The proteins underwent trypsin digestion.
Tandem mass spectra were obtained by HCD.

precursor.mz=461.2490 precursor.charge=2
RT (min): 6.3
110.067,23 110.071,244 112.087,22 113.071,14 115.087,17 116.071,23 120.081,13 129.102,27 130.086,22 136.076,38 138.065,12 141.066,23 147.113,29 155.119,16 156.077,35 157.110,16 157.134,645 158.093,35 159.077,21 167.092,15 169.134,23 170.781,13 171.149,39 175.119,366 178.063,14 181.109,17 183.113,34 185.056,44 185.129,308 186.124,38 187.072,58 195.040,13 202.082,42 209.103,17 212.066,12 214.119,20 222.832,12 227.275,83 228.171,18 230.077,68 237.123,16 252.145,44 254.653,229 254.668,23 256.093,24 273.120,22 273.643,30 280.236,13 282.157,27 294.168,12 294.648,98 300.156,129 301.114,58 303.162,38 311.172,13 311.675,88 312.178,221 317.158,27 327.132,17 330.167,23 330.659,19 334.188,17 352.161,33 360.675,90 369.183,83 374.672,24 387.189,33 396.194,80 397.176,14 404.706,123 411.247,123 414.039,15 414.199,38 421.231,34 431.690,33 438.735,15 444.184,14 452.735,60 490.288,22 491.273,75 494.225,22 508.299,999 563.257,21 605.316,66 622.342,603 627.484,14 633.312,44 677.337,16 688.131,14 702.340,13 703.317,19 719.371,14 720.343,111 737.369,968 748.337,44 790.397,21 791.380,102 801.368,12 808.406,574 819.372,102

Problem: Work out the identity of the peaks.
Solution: y1 (175.119), y2 (312.178), y3 (411.247), y4 (508.299), y4^2+ (254.653), y5 (622.342), y5^2+ (311.675), y6 (737.369), y7 (808.406), y7^2+ (404.706), b2 (185.129), b3 (300.156), b4 (414.199), y1-H2O (157.110), y1-NH3 (158.093), y2-H2O (294.168), y4-H2O (490.288), y4-NH3 (491.273), y5-NH3 (605.316), y5-NH3^2+ (303.162), y6-NH3 (720.343), y6-NH3^2+ (360.675), y7-H2O (790.397), y7-NH3 (791.380), b4-NH3 (397.176), b5-NH3 (494.225), a2 (157.134), prec-NH3^2+ (452.735), int. AD-CO (159.077), int. AD (187.072), int. DN-CO (202.082), int. DN (230.077), int. ADN (301.114), int. NPV (311.172), int. DNP (327.132), int. PVH (334.188), imm. H (110.071), imm. R-NH3 (112.087)

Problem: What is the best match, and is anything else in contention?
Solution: LADNPVHR
Probability: 99%

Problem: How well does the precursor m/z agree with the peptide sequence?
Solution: Calculation gives m/z 461.2487, hence an error of +0.7 ppm.

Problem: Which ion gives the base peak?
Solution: The peak at m/z 508.299 comes from y4, that is, the last 4 residues (PVHR), charge 1+.

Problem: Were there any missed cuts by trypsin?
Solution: None were missed.